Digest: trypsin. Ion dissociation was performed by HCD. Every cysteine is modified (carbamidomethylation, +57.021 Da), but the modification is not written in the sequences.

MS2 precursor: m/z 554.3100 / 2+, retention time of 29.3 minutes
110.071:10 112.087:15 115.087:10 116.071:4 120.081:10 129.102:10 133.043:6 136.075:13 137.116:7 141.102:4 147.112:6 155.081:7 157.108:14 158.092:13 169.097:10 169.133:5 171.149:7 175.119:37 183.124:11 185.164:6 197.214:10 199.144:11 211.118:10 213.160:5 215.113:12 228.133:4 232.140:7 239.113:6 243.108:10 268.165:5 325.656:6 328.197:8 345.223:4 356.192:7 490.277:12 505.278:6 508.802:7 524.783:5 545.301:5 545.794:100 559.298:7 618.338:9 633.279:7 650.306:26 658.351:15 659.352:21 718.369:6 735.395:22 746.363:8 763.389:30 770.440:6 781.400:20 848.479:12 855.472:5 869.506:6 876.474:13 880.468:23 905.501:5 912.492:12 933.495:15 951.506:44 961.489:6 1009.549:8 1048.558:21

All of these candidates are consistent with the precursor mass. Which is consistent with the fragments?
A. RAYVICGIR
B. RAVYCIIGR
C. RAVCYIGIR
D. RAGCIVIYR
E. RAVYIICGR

B, sequence RAVYCIIGR.

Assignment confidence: 0.90
Ion assignments: immonium R-NH3 112.087, immonium C(cam) 133.043, immonium Y 136.075, y1-H2O 157.108, y1-NH3 158.092, y1 175.119, b2-NH3 211.118, y2-NH3 215.113, y2 232.140, b5++ 325.656, y3-NH3 328.197, y3 345.223, b4 490.277, p-H2O++ 545.301, p-NH3++ 545.794, y5 618.338, b5-NH3 633.279, b5 650.306, a6 735.395, b6-NH3 746.363, b6 763.389, y6 781.400, a7 848.479, b7 876.474, y7 880.468, a8 905.501, b8 933.495, y8 951.506